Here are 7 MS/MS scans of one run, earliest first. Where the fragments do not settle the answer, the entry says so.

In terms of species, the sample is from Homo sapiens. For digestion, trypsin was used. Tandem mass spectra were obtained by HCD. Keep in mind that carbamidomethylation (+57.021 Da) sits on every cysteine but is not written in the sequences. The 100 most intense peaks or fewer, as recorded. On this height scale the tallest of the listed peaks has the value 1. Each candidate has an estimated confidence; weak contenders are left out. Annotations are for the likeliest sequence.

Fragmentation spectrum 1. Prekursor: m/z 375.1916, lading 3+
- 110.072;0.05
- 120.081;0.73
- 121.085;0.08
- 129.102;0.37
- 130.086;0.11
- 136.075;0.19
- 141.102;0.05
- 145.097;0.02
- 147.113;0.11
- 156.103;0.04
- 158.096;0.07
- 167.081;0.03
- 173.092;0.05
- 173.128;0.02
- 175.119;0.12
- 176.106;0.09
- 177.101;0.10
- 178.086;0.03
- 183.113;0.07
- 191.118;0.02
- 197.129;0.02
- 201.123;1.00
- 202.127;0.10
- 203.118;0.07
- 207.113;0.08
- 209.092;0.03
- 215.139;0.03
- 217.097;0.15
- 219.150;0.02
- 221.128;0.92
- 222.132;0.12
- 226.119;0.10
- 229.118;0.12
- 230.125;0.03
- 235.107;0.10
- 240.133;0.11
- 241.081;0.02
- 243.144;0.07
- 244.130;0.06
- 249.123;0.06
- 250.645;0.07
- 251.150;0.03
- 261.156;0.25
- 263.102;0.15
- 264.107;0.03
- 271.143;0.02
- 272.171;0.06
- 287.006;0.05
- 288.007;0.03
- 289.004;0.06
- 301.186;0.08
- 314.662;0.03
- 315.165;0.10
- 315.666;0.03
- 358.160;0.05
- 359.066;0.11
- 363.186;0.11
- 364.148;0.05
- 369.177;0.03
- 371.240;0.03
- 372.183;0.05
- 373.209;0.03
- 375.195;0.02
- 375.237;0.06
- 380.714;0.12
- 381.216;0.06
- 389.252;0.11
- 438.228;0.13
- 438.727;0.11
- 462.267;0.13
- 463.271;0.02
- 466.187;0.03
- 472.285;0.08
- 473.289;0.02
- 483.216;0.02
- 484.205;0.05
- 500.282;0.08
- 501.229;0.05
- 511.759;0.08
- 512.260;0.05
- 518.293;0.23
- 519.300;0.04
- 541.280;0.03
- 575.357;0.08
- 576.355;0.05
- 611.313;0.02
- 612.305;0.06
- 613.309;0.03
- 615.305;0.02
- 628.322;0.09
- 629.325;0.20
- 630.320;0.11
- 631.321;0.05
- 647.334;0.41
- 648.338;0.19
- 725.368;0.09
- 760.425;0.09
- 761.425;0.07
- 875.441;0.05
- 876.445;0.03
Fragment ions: y1 +K 147.113, y2 +N 261.156, y3 +K 389.252, y4 +E 518.293, y5 +E 647.334, y6 +I 760.425, y6 2+ 380.714, y7 +D 875.441, y7 2+ 438.228, y8 2+ +F 511.759, b2 +TF 249.123, b3 +D 364.148, y1-H2O 129.102, y1-NH3 130.086, y2-H2O 243.144, y2-NH3 244.130, y3-H2O 371.240, y4-H2O 500.282, y4-H2O 2+ 250.645, y5-H2O 629.325, y5-H2O 2+ 315.165, a2 221.128, p 3+ 375.195, int(DI-CO) 201.123, int(DI) 229.118, int(FD-CO) 235.107, int(FD) 263.102, int(DIE) 358.160, int(EEKN) 501.229, F immonium 120.081, F immonium iso1 121.085, int(DI-CO) iso1 202.127, a2 iso1 222.132, int(FD) iso1 264.107, y5-H2O 2+ iso1 315.666, y6 2+ iso1 381.216, y7 2+ iso1 438.727, y8 2+ iso1 512.260, y4 iso1 519.300, y5 iso1 648.338, y6 iso1 761.425, y7 iso1 876.445
Proposed peptides:
- TFDIEEKNK (very high, 99%)
Mass error: -2.4 ppm
Intensity explained: 67%
From protein: N-acetyllactosaminide beta-1,3-N-acetylglucosaminyltransferase 2 (B3GNT2, Q9NY97)
Neutral mass: 1122.553 Da

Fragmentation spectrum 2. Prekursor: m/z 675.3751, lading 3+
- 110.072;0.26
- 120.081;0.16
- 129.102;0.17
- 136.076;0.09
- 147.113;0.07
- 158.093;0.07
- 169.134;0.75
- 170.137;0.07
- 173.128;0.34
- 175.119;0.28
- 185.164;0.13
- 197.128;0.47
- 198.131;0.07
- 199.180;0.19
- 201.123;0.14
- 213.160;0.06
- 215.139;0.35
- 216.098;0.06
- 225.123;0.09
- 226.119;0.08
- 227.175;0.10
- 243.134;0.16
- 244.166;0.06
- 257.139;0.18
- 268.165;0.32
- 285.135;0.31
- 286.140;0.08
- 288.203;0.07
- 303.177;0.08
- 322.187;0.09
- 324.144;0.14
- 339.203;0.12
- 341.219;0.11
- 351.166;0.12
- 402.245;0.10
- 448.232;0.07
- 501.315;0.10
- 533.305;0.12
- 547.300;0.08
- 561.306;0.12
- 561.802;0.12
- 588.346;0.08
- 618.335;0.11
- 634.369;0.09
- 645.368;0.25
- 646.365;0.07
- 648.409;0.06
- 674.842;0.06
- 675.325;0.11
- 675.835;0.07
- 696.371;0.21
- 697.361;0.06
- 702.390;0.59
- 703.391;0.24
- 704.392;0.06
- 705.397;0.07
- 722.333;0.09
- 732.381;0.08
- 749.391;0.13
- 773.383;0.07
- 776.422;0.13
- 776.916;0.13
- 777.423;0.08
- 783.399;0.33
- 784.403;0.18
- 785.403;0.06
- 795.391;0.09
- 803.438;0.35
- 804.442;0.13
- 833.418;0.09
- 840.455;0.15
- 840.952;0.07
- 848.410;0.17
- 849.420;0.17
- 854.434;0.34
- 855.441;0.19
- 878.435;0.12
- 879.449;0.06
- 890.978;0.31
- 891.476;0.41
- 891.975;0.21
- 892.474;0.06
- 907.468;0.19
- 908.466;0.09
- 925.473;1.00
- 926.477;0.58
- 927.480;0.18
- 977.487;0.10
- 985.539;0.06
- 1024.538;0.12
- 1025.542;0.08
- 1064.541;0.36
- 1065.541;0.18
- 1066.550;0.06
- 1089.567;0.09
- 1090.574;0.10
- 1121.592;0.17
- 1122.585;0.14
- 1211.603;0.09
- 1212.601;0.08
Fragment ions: y1 +R 175.119, y5 533.305, y6 +Y 696.371, y7 +S 783.399, y8 +A 854.434, y9 +A 925.473, y10 +V 1024.538, y11 +P 1121.592, y11 2+ 561.306, y1-NH3 158.093, y9-H2O 907.468, int(PVA) 268.165, int(PVAA) 339.203, H immonium 110.072, Y immonium 136.076, y11 2+ iso1 561.802, y7 iso1 784.403, y7 iso2 785.403, y8 iso1 855.441, y9-H2O iso1 908.466, y9 iso1 926.477, y9 iso2 927.480, y10 iso1 1025.542
Proposed peptides:
- [Acetyl]-ELVHRILPVAASYSAVTR (high, 90%)
Mass error: -8.9 ppm
Intensity explained: 32%
From protein: Gamma-tubulin complex component 2 (TUBGCP2, Q9BSJ2)
Neutral mass: 2023.103 Da
Probably mixed in: LVANHVASDISLTGGSVVQR, charge 3, m/z 675.04; its peaks: b2 213.160, y2 303.177, y3 402.245, y4 501.315, y5 588.346, b6 634.369, y6 645.368, y7 702.390, y8 803.438

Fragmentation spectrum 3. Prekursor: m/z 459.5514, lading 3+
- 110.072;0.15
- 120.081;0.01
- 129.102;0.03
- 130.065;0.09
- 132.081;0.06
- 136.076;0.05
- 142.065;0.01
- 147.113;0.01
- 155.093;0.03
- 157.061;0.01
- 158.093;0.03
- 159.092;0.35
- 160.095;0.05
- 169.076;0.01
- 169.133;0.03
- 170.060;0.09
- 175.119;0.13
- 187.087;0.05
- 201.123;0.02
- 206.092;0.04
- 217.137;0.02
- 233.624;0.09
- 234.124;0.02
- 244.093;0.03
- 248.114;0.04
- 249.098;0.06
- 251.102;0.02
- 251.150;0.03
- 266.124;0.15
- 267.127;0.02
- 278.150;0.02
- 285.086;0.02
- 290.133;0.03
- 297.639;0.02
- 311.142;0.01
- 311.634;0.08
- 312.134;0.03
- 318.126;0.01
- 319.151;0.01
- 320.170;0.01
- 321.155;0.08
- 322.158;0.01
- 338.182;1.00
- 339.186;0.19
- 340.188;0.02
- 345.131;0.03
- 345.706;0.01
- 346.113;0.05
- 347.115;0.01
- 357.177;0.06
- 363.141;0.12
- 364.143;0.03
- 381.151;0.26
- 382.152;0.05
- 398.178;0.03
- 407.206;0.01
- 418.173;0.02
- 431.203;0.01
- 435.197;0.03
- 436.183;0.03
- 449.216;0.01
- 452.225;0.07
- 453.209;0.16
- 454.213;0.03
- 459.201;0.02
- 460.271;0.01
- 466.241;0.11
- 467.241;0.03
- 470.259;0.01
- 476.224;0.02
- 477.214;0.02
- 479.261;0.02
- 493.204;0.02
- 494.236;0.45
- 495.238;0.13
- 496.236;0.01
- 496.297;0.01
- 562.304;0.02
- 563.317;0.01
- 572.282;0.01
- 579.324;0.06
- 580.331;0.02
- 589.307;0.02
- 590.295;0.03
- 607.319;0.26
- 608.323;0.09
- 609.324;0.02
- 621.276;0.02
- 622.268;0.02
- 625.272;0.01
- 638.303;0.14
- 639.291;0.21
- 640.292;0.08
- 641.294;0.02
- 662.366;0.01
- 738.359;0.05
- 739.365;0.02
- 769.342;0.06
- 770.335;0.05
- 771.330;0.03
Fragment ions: y1 +R 175.119, y2 +Y 338.182, y3 +N[Deamidated] 453.209, y4 +W 639.291, y5 +M 770.335, b2 +HQ 266.124, b3 +D 381.151, b4 +I 494.236, b5 +L 607.319, b6 +M 738.359, y1-NH3 158.093, y2-H2O 320.170, y2-NH3 321.155, y3-H2O 435.197, y3-NH3 436.183, y4-H2O 621.276, y4-NH3 622.268, y4-NH3 2+ 311.634, b2-H2O 248.114, b2-NH3 249.098, b3-H2O 363.141, b4-H2O 476.224, b5-H2O 589.307, b5-NH3 590.295, a4 466.241, a5 579.324, int(QD) 244.093, int(MW-CO) 290.133, int(MW) 318.126, int(QDI) 357.177, int(QDIL) 470.259, H immonium 110.072, Y immonium 136.076, W immonium 159.092, W immonium iso1 160.095, b2 iso1 267.127, y4-NH3 2+ iso1 312.134, y2-NH3 iso1 322.158, y2 iso1 339.186, y2 iso2 340.188, b3-H2O iso1 364.143, b3 iso1 382.152, y3 iso1 454.213, a4 iso1 467.241, b4 iso1 495.238, a5 iso1 580.331, b5 iso1 608.323, b5 iso2 609.324, y4 iso1 640.292, y4 iso2 641.294, b6 iso1 739.365
Proposed peptides:
- HQDILMWN[Deamidated]YR (very high, 99%)
Mass error: -1.4 ppm
Intensity explained: 78%
From protein: N-acetyllactosaminide beta-1,3-N-acetylglucosaminyltransferase 2 (B3GNT2, Q9NY97)
Neutral mass: 1375.632 Da

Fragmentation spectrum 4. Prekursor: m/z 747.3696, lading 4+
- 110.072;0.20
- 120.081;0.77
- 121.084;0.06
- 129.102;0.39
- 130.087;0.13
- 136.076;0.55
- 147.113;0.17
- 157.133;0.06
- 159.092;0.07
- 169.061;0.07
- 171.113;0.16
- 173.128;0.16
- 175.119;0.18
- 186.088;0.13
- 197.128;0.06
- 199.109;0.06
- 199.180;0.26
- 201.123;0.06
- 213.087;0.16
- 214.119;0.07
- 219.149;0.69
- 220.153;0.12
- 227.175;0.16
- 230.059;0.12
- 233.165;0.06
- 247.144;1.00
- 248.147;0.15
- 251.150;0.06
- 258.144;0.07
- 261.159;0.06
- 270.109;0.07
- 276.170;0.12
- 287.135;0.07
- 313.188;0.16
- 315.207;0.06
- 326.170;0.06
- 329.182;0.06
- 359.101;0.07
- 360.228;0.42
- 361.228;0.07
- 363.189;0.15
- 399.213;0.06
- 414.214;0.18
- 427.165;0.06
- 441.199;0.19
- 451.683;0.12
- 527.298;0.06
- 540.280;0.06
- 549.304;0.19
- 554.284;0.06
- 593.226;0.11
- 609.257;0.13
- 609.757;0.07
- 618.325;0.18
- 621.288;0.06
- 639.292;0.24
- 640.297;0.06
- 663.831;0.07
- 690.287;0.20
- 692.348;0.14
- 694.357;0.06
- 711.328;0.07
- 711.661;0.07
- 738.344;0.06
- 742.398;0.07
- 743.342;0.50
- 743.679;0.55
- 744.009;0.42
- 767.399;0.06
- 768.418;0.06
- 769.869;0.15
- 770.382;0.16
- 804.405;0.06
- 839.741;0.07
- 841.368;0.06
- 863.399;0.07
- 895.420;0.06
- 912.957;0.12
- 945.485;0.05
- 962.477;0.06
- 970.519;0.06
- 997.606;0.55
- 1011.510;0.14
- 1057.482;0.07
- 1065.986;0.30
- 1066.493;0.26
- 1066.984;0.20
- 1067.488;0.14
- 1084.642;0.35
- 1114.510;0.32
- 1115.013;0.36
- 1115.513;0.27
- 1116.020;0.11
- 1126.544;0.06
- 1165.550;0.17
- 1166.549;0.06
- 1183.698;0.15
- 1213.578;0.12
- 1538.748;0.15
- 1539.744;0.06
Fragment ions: y1 +K 147.113, y3 +SE 363.189, y5 +FE 639.292, y6 +K 767.399, y8 +ML 1011.510, y9 +D 1126.544, y10 +S 1213.578, y11 2+ +L 663.831, y13 +PD 1538.748, y13 2+ 769.869, y15 2+ +NH 895.420, y18 2+ +PED 1065.986, y19 2+ +P 1114.510, y19 3+ 743.342, b2 +VF 247.144, b3 +L 360.228, y1-H2O 129.102, y1-NH3 130.087, y2-H2O 258.144, y5-H2O 621.288, y18-NH3 2+ 1057.482, b7-NH3 742.398, a2 219.149, int(LG) 171.113, int(LS-CO) 173.128, int(GQ) 186.088, int(TP) 199.109, int(LL-CO) 199.180, int(LS) 201.123, int(PD) 213.087, int(LL) 227.175, int(FL-CO) 233.165, int(FL) 261.159, int(KF) 276.170, int(GQT) 287.135, int(PDL) 326.170, int(PPEDNH) 690.287, H immonium 110.072, F immonium 120.081, F immonium iso1 121.084, a2 iso1 220.153, b2 iso1 248.147, b3 iso1 361.228, y5 iso1 640.297, y19 3+ iso1 743.679, y19 3+ iso2 744.009, y18 2+ iso1 1066.493, y19 2+ iso1 1115.013, y19 2+ iso2 1115.513, y19 2+ iso3 1116.020, y13 iso1 1539.744
Proposed peptides:
- VFLLGQTPPEDNHPDLSDMLKFESEK (very high, 99%)
Mass error: +2.1 ppm
Intensity explained: 64%
From protein: N-acetyllactosaminide beta-1,3-N-acetylglucosaminyltransferase 2 (B3GNT2, Q9NY97)
Neutral mass: 2985.449 Da

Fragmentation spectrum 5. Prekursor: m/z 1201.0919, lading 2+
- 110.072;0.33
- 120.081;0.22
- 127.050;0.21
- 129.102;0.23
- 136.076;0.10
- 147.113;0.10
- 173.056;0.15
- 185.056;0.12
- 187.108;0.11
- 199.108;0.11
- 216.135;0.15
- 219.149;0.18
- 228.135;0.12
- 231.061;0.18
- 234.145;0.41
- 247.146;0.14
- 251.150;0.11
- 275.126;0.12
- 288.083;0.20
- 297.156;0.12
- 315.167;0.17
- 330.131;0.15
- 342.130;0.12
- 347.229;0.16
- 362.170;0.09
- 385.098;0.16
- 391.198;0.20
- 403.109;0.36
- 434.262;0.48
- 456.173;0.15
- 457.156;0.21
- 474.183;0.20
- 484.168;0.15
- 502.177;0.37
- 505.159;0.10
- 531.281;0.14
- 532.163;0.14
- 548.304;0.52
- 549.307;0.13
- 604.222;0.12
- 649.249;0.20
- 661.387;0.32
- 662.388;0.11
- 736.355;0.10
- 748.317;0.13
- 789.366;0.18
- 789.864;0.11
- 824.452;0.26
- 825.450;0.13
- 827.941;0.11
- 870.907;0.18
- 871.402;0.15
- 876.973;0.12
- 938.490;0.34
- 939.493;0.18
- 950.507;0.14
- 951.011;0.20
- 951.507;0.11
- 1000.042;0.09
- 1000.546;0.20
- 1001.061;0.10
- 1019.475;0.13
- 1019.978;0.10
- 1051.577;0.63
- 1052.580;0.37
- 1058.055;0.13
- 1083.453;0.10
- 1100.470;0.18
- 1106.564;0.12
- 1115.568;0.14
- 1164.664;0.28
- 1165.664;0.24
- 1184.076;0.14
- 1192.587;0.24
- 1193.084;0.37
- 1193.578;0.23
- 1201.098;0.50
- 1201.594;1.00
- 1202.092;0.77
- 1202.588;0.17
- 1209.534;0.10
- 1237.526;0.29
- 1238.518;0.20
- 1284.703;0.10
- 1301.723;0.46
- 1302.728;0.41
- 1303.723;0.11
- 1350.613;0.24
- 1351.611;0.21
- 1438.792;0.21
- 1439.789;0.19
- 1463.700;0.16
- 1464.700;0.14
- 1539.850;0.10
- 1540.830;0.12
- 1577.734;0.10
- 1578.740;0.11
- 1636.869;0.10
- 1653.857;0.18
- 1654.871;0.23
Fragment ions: y1 +K 147.113, y2 +S 234.145, y3 +L 347.229, y4 +S 434.262, y5 +N 548.304, y6 +L 661.387, y7 +Y 824.452, y8 +N 938.490, y9 +L 1051.577, y10 +I 1164.664, y11 +H 1301.723, y12 +H 1438.792, y14 +NT 1653.857, y15 2+ +V 876.973, y16 2+ +F 950.507, y17 2+ +V 1000.042, b2 +GD 173.056, b3 +D 288.083, b4 +D 403.109, b5 +V 502.177, b6 +F 649.249, b7 +V 748.317, b10 +NTH 1100.470, b11 +H 1237.526, b12 +I 1350.613, b13 +L 1463.700, b14 +N 1577.734, b14 2+ 789.366, b15 2+ +Y 870.907, y1-H2O 129.102, y2-H2O 216.135, y5-NH3 531.281, y11-NH3 1284.703, y19-NH3 2+ 1106.564, b4-H2O 385.098, b5-H2O 484.168, b18-NH3 2+ 1019.475, a5 474.183, a11 1209.534, p-NH3 2+ 1192.587, p 2+ 1201.098, int(VF-CO) 219.149, int(LN) 228.135, int(DD) 231.061, int(VF) 247.146, int(HI) 251.150, int(HH) 275.126, int(VNT-H2O) 297.156, int(VNT) 315.167, int(DDV) 330.131, int(DVF) 362.170, int(LNY) 391.198, H immonium 110.072, F immonium 120.081, Y immonium 136.076, y5 iso1 549.307, y6 iso1 662.388, b14 2+ iso1 789.864, y7 iso1 825.450, b15 2+ iso1 871.402, y8 iso1 939.493, y16 2+ iso1 951.011, y16 2+ iso2 951.507, y17 2+ iso1 1000.546, b18-NH3 2+ iso1 1019.978, y9 iso1 1052.580, y10 iso1 1165.664, p-NH3 2+ iso1 1193.084, p-NH3 2+ iso2 1193.578, p 2+ iso1 1201.594, p 2+ iso2 1202.092, p 2+ iso3 1202.588, y11 iso1 1302.728, y11 iso2 1303.723, b12 iso1 1351.611, y12 iso1 1439.789, b13 iso1 1464.700, b14 iso1 1578.740, y14 iso1 1654.871
Proposed peptides:
- GDDDVFVNTHHILNYLNSLSK (very high, 99%)
Mass error: -0.7 ppm
Intensity explained: 87%
From protein: N-acetyllactosaminide beta-1,3-N-acetylglucosaminyltransferase 2 (B3GNT2, Q9NY97)
Neutral mass: 2400.169 Da

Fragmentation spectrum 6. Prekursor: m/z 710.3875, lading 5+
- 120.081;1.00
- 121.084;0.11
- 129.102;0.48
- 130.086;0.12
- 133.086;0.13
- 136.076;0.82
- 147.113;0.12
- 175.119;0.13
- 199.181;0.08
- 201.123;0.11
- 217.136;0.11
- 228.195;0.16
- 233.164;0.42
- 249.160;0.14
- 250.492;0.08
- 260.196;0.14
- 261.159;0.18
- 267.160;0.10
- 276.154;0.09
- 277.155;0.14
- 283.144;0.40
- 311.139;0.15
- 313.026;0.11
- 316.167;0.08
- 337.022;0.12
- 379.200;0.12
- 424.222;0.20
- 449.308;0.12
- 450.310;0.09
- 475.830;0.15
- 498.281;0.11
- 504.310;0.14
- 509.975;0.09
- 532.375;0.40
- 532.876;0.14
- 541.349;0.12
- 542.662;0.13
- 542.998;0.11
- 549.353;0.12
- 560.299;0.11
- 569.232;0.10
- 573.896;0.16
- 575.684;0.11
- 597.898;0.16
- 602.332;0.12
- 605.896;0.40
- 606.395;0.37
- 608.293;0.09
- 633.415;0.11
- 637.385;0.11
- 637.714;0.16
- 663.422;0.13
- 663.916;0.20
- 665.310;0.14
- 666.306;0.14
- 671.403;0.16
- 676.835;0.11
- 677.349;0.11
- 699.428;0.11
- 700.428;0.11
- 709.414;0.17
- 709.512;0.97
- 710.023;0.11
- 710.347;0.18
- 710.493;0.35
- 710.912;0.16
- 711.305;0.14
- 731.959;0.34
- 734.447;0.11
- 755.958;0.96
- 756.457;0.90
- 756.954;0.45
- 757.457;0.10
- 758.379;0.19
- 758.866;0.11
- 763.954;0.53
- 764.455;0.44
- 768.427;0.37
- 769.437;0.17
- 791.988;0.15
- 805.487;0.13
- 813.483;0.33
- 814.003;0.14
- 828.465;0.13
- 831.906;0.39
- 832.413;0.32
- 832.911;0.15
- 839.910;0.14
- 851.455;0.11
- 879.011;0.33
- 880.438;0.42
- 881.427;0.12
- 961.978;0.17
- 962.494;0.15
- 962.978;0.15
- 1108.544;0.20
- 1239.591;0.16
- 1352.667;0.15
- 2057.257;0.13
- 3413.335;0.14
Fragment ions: y1 +K 147.113, y2 +E 276.154, y6 665.310, y8 +SK 880.438, y10 +EV 1108.544, y11 +M 1239.591, y12 +I 1352.667, y12 2+ 676.835, y14 2+ +YF 831.906, y16 2+ +FI 961.978, b8 2+ 475.830, b9 2+ +L 532.375, b10 2+ +M[Oxidation] 605.896, b11 2+ +M 671.403, b13 2+ +AN 763.954, b14 2+ +V 813.483, b14 3+ 542.662, y1-H2O 129.102, y1-NH3 130.086, y9-NH3 962.494, int(FIY) 424.222, F immonium 120.081, Y immonium 136.076, F immonium iso1 121.084, b9 2+ iso1 532.876, b14 3+ iso1 542.998, b10 2+ iso1 606.395, b13 2+ iso1 764.455, y14 2+ iso1 832.413, y14 2+ iso2 832.911
Proposed peptides:
- RRIKLLGILM[Oxidation]MANVFIYFIMEVSKSSSQEK (low, 60%)
- RRIKLLGILMM[Oxidation]ANVFIYFIMEVSKSSSQEK (very low, 30%)
These differ only in where the modification sits.
From protein: N-acetyllactosaminide beta-1,3-N-acetylglucosaminyltransferase 2 (B3GNT2, Q9NY97)
Neutral mass: 3546.901 Da

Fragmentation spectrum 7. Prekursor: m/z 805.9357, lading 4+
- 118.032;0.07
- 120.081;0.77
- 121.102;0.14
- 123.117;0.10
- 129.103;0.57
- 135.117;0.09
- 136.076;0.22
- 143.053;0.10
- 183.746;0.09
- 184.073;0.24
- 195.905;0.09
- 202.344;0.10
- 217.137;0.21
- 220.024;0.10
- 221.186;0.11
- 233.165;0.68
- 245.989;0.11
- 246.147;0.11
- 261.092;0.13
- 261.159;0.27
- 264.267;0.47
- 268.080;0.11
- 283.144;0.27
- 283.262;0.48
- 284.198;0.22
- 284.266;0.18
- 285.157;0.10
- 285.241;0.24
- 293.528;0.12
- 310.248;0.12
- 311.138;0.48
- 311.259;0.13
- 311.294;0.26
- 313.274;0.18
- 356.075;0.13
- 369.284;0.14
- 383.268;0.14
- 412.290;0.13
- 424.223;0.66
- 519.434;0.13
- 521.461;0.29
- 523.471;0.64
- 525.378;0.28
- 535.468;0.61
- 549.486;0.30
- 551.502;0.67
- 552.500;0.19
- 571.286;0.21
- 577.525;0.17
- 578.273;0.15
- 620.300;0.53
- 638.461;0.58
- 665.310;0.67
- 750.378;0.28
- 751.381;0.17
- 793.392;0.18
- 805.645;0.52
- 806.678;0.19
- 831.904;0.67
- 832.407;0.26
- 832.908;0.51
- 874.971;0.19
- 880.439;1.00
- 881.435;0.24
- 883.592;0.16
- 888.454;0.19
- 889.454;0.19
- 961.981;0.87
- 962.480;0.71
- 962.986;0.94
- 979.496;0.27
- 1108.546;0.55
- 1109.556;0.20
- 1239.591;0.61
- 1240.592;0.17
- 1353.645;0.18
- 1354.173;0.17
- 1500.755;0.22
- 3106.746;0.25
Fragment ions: y5 578.273, y6 +S 665.310, y7 +K 793.392, y8 +S 880.439, y9 +V 979.496, y10 +E 1108.546, y11 +M 1239.591, y11 2+ 620.300, y13 2+ +FI 750.378, y14 2+ +Y 831.904, y15 2+ +I 888.454, y16 2+ +F 961.981, b5 525.378, b6 +I 638.461, y1-H2O 129.103, int(LLG) 284.198, int(ANV) 285.157, int(KLLG) 412.290, int(FIY) 424.223, F immonium 120.081, Y immonium 136.076, y14 2+ iso1 832.407, y14 2+ iso2 832.908, y8 iso1 881.435, y16 2+ iso1 962.480, y16 2+ iso2 962.986, y10 iso1 1109.556, y11 iso1 1240.592
Proposed peptides:
- IKLLGILMMANVFIYFIMEVSKSSSQEK as its M+1 isotope (high, 85%)
Intensity explained: 52%
From protein: N-acetyllactosaminide beta-1,3-N-acetylglucosaminyltransferase 2 (B3GNT2, Q9NY97)
Neutral mass: 3219.714 Da (M+1 peak)